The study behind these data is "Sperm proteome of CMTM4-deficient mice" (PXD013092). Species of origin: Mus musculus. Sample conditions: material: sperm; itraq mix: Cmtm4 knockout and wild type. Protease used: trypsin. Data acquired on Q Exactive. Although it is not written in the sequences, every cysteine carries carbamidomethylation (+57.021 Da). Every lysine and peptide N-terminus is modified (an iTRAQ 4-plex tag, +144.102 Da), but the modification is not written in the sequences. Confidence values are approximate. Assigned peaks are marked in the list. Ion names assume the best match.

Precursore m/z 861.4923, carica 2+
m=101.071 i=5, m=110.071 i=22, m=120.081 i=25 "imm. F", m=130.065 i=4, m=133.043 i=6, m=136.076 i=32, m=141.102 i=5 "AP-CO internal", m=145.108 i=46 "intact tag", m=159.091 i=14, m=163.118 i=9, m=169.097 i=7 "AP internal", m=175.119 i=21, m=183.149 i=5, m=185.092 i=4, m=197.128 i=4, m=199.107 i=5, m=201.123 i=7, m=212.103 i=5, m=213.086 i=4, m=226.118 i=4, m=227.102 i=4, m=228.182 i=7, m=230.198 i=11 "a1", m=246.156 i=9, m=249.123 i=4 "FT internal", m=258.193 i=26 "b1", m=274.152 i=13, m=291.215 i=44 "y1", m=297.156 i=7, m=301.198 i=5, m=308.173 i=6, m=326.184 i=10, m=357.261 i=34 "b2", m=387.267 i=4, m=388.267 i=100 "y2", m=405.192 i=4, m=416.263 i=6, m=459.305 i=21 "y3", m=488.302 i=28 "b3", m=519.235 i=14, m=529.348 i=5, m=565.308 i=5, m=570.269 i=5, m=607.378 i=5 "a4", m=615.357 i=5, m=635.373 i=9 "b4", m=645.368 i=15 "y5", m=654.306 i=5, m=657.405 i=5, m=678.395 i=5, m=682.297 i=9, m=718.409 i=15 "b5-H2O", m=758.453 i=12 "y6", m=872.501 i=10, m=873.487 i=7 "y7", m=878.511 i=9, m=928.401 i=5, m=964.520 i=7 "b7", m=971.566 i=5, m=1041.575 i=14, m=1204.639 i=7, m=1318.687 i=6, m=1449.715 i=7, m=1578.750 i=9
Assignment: IVMFTIDIGEAPK (very high)
Modified residues: only the fixed ones; Precursor mass error: +1.4 ppm; Explained intensity: 54%; Precursor neutral mass: 1720.970 Da; Order not fixed by the main ion series: T5-I6, G9-E10